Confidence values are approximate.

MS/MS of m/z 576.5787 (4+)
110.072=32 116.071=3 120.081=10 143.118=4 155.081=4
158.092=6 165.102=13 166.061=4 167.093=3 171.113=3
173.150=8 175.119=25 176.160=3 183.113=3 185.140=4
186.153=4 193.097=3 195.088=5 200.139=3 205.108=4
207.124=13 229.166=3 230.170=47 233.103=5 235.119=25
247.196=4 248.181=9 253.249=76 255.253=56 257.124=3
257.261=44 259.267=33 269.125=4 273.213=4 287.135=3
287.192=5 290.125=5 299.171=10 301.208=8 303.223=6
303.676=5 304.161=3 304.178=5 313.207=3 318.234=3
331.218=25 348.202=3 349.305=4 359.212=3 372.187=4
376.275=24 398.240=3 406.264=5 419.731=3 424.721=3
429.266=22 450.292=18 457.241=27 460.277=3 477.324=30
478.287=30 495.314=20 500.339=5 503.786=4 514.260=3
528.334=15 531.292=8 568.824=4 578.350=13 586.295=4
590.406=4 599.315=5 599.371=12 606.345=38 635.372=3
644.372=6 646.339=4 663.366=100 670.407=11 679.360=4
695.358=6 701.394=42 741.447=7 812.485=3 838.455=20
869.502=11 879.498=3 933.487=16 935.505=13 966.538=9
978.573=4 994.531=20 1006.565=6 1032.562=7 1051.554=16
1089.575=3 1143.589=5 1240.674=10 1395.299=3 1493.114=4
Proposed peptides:
* [TMT6plex]-AQVAAAAGHPHIASDSLTK[TMT6plex] (confident)
Modifications: a TMT 6/10/11-plex tag on the N-terminus and a TMT 6/10/11-plex tag on K19; Molecular formula: C95[13C]8H169N27[15N]2O30; Theoretical neutral mass: 2302.2799 Da; Explained intensity: 22%; Bond coverage: 14 of 18; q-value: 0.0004; Protein: Signal recognition particle subunit SRP72 (KIW84_072006, A0A9D4VM97); Order not shown by the fragments: P10-H11, I12-A13, S14-S16
Annotation: 110.072 = imm(H) | 230.170 = intact tag | 273.213 = a(1) | 287.192 = y(3)-NH3++ | 301.208 = b(1) | 376.275 = y(1) | 429.266 = b(2) | 477.324 = y(2) | 500.339 = a(3) | 503.786 = b(9)++ | 528.334 = b(3) | 590.406 = y(3) | 599.371 = b(4) | 670.407 = b(5) | 741.447 = b(6) | 812.485 = b(7) | 869.502 = b(8) | 879.498 = y(6) | 978.573 = a(9) | 1006.565 = b(9) | 1240.674 = b(11)

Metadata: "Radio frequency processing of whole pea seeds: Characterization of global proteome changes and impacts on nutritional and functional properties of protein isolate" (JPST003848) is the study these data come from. The sample derives from Lathyrus oleraceus subsp. oleraceus. The sample: material: seed protein isolate. The digest was prepared with trypsin. Mass spectrometer: Q Exactive.